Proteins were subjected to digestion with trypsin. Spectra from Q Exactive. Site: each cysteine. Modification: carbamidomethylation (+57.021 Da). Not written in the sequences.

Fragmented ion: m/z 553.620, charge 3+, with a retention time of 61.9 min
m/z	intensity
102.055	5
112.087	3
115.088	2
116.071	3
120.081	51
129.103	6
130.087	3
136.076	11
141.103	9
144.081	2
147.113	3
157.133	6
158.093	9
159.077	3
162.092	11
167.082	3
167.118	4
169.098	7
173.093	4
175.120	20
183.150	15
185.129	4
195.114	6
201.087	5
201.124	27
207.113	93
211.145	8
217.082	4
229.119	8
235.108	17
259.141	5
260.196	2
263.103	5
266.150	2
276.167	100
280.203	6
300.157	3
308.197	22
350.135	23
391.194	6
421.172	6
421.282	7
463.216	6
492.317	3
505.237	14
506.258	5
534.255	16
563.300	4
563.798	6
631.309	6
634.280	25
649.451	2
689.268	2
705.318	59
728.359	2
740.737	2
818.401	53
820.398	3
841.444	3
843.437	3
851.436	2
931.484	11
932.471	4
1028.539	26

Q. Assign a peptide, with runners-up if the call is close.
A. SFDIAPPILAENDTR (0.99)

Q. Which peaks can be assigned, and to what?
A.
* 175.120 = y1
* 276.167 = y2
* 391.194 = y3
* 505.237 = y4
* 634.280 = y5
* 705.318 = y6
* 818.401 = y7
* 931.484 = y8
* 1028.539 = y9
* 563.300 = y10++
* 235.108 = b2
* 350.135 = b3
* 463.216 = b4
* 534.255 = b5
* 631.309 = b6
* 728.359 = b7
* 841.444 = b8
* 158.093 = y1-NH3
* 259.141 = y2-NH3
* 506.258 = y9-NH3++
* 207.113 = a2
* 141.103 = int(AP-CO)
* 157.133 = int(IA-CO)
* 167.118 = int(PP-CO)
* 169.098 = int(AP)
* 173.093 = int(AE-CO)
* 183.150 = int(PI-CO)
* 185.129 = int(IA)
* 195.114 = int(PP)
* 201.087 = int(AE)
* 201.124 = int(DI-CO)
* 211.145 = int(PI)
* 217.082 = int(DT)
* 229.119 = int(DI)
* 263.103 = int(FD)
* 266.150 = int(APP)
* 300.157 = int(DIA)
* 308.197 = int(PPI)
* 421.282 = int(PPIL)
* 492.317 = int(PPILA)
* 102.055 = immonium E
* 112.087 = immonium R-NH3
* 120.081 = immonium F

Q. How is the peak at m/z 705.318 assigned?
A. The signal at m/z 705.318 is annotated y6: the last 6 residues (AENDTR), charge 1+.

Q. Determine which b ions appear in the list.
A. b2, b3, b4, b5, b6, b7 and b8.